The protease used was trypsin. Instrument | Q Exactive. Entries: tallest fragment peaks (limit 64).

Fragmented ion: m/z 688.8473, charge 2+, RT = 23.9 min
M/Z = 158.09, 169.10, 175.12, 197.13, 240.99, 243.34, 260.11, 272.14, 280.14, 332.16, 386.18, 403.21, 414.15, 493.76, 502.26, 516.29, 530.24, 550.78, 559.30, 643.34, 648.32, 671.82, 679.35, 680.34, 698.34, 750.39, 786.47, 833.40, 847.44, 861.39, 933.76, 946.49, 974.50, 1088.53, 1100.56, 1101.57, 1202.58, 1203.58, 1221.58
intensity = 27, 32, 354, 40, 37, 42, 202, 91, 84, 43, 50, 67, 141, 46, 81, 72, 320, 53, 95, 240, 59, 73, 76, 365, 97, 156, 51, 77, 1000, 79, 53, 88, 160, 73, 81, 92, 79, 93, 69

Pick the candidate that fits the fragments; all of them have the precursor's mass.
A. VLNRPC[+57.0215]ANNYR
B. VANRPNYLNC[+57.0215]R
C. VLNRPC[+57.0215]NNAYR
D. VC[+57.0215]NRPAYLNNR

D, which is VC[+57.0215]NRPAYLNNR.

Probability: 0.99
Fragment assignments: 158.09 [y1-NH3] | 169.10 [internal PA] | 175.12 [y1] | 260.11 [b2] | 272.14 [y2-NH3] | 332.16 [internal PAY] | 386.18 [y3-NH3] | 403.21 [y3] | 493.76 [y8-NH3++] | 502.26 [a4] | 516.29 [y4] | 530.24 [b4] | 550.78 [y9-NH3++] | 559.30 [y9++] | 679.35 [y5] | 680.34 [precursor-NH3++] | 698.34 [b6] | 750.39 [y6] | 833.40 [a7] | 847.44 [y7] | 861.39 [b7] | 946.49 [a8] | 974.50 [b8] | 1088.53 [b9] | 1100.56 [y9-NH3] | 1101.57 [y9-NH3 M+1] | 1202.58 [b10] | 1203.58 [b10 M+1]